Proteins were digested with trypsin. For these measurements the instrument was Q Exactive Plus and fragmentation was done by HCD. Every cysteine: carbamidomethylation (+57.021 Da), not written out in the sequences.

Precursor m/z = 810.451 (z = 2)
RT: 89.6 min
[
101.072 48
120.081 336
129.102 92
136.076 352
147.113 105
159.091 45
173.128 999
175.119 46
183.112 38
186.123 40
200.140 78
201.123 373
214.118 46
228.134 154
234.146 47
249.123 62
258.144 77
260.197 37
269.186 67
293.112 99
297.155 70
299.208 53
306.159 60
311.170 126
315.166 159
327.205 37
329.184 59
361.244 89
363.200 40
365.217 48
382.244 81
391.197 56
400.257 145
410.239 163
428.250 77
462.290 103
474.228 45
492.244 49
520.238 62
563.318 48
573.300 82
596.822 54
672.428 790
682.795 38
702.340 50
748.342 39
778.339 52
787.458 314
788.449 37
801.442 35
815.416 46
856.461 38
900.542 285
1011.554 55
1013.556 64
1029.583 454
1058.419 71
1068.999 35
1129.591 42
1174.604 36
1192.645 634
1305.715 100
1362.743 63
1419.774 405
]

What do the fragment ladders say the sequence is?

Precursor at m/z 810.451 and 2+, hence neutral mass 1618.887 Da.

For the y series, read from the C-terminus and start from water plus a proton (19.018):
y1 147.113: +128.095 = K
y2 260.197: +113.084 = L/I
y3 361.244: +101.047 = T
y4 462.290: +101.046 = T
y6 672.428: +210.138 = a gap that fits L/I + P (order open)
y7 787.458: +115.030 = D
y8 900.542: +113.084 = L/I
y9 1029.583: +129.041 = E
y10 1192.645: +163.062 = Y
y11 1305.715: +113.070 = L/I
y12 1362.743: +57.028 = G
y13 1419.774: +57.031 = G
Last y ion to whole peptide (MH+): 200.12 = a gap that fits L/I + S, or T + V (order open)

b ions in order from the N-terminus, measured from a proton (1.007):
b2 201.123: +200.116 = a gap that fits L/I + S, or T + V (order open)
b3 258.144: +57.021 = G
b4 315.166: +57.022 = G
b5 428.250: +113.084 = L/I

From these steps alone: <gap 200.116>GGLYELD<gap 210.138>TTLK. Mass does not tell L from I, so L stands for either.

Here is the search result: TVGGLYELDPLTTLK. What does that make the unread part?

200.116: TV, 200.116 by calculation
210.138: PL, 210.137 by calculation
Total: 1618.882 Da calculated, 1618.887 Da from the precursor.

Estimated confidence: very high
Peak assignments: 147.113 -> y1; 260.197 -> y2; 361.244 -> y3; 462.290 -> y4; 672.428 -> y6; 787.458 -> y7; 900.542 -> y8; 1029.583 -> y9; 1192.645 -> y10; 596.822 -> y10(2+); 1305.715 -> y11; 1362.743 -> y12; 1419.774 -> y13; 201.123 -> b2; 258.144 -> b3; 315.166 -> b4; 428.250 -> b5; 129.102 -> y1-H2O; 183.112 -> b2-H2O; 297.155 -> b4-H2O; 410.239 -> b5-H2O; 573.300 -> b6-H2O; 702.340 -> b7-H2O; 173.128 -> a2; 400.257 -> a5; 801.442 -> parent-H2O(2+); 214.118 -> int(VGG); 228.134 -> int(GGL); 293.112 -> int(YE); 327.205 -> int(VGGL); 391.197 -> int(GGLY); 136.076 -> Imm-Y